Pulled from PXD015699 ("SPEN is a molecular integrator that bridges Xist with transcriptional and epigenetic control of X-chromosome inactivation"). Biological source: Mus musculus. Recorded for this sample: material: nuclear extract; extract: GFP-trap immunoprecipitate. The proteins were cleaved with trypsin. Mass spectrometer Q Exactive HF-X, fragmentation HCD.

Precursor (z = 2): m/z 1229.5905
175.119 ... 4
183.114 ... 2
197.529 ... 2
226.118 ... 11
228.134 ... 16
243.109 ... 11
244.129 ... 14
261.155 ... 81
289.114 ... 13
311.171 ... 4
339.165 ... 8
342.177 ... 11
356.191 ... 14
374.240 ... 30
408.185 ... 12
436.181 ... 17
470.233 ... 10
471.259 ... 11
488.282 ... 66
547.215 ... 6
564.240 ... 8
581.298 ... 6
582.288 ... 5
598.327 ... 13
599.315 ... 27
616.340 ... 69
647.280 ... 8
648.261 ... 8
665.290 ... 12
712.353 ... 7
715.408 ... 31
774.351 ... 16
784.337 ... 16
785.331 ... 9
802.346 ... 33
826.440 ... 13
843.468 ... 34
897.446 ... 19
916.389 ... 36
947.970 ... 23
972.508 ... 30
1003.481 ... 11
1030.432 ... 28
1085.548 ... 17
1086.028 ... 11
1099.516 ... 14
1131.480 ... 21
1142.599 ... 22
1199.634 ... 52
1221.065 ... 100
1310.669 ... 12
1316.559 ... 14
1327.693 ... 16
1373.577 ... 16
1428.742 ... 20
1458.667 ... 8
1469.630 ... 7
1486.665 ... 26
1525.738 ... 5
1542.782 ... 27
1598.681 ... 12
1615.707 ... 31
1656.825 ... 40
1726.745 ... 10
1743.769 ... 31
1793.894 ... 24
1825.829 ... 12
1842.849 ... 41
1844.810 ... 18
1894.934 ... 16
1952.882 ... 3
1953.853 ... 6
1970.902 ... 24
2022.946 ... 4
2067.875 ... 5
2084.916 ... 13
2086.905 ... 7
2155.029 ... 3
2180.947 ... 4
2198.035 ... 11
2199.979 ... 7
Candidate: SSNFQTHNNTQGGLEQVQNINK
ID confidence: 0.99
Alternatives: none
Modifications: none
Formula: C101H160N34O38
Calculated monoisotopic mass: 2457.1633 Da
Precursor error: +1.3 ppm
Matched intensity: 87%
Bond coverage: 18 of 21
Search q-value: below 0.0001
Protein's organism: Mus musculus
Measured neutral mass: 2457.166 Da
Residues the ladder does not order: S1-N3, N21-K22
Explained peaks: 228.134 = int(QV) | 243.109 = int(QN) | 244.129 = y2-17 | 261.155 = y2 | 289.114 = b3 | 342.177 = int(VQN) | 356.191 = int(QVQ) | 374.240 = y3 | 408.185 = a4 | 436.181 = b4 | 470.233 = int(QVQN) | 471.259 = y4-17 | 488.282 = y4 | 547.215 = b5-17 | 564.240 = b5 | 599.315 = y5-17 | 616.340 = y5 | 647.280 = b6-18 | 648.261 = b6-17 | 665.290 = b6 | 715.408 = y6 | 774.351 = a7 | 784.337 = b7-18 | 802.346 = b7 | 826.440 = y7-17 | 843.468 = y7 | 897.446 = y16^2 | 916.389 = b8 | 947.970 = y17^2 | 972.508 = y8 | 1003.481 = y18-17^2 | 1030.432 = b9 | 1099.516 = b20^2 | 1131.480 = b10 | 1199.634 = y11 | 1221.065 = p-17^2 | 1310.669 = y12-17 | 1316.559 = b12 | 1327.693 = y12 | 1373.577 = b13 | 1428.742 = y13 | 1458.667 = a14 | 1469.630 = b14-17 | 1486.665 = b14 | 1542.782 = y14 | 1598.681 = b15-17 | 1615.707 = b15 | 1656.825 = y15 | 1726.745 = b16-17 | 1743.769 = b16 | 1793.894 = y16 | 1842.849 = b17 | 1894.934 = y17 | 1952.882 = b18-18 | 1953.853 = b18-17 | 1970.902 = b18 | 2198.035 = b20